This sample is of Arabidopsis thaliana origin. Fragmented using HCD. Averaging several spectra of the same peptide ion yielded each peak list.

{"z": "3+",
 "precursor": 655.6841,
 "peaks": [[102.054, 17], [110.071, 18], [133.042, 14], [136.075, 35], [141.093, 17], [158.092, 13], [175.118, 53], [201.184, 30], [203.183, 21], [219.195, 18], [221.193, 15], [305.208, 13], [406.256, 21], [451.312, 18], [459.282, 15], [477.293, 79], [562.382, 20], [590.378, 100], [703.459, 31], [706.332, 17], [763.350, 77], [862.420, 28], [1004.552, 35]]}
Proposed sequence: [+304.2054]-TAIIEGDVVGGTC[+57.0215]VNR, probability 0.99
Modified residues: an iTRAQ 8-plex tag on the N-terminus and carbamidomethylation on C13
Fragment annotation: [(590.378, "b3"), (477.293, "b2"), (763.350, "y7"), (175.118, "y1"), (1004.552, "b7"), (703.459, "b4"), (862.420, "y8"), (406.256, "b1"), (562.382, "a3"), (102.054, "immonium E"), (706.332, "y6"), (459.282, "b2-H2O"), (133.042, "immonium C(cam)"), (158.092, "y1-NH3"), (305.208, "tag ion")]